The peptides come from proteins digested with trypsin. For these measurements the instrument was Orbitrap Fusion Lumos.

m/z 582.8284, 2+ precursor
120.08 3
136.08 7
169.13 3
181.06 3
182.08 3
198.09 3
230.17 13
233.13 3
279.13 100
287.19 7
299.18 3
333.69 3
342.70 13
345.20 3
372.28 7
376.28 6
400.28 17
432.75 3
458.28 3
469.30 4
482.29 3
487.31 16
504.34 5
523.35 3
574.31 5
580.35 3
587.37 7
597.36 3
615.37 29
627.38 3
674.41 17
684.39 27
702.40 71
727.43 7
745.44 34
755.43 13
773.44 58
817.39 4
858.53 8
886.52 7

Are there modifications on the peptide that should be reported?
Yes, the peptide is modified: a TMT 6/10/11-plex tag on the N-terminus.

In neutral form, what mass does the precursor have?
With 1.00728 as the proton mass, (m/z − 1.00728) × 2 = 1163.642 Da.

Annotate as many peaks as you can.
m/z 182.08: y1
m/z 279.13: y2
m/z 287.19: b1
m/z 400.28: b2
m/z 487.31: b3
m/z 615.37: b4
m/z 702.40: b5
m/z 773.44: b6
m/z 886.52: b7
m/z 469.30: b3-H2O
m/z 597.36: b4-H2O
m/z 684.39: b5-H2O
m/z 755.43: b6-H2O
m/z 372.28: a2
m/z 587.37: a4
m/z 674.41: a5
m/z 745.44: a6
m/z 858.53: a7
m/z 136.08: imm. Y
m/z 230.17: whole tag

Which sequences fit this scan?
(+229.16)-GLSQSALPY
Assignment confidence: 0.99
Also possible: -

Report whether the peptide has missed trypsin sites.
No, none.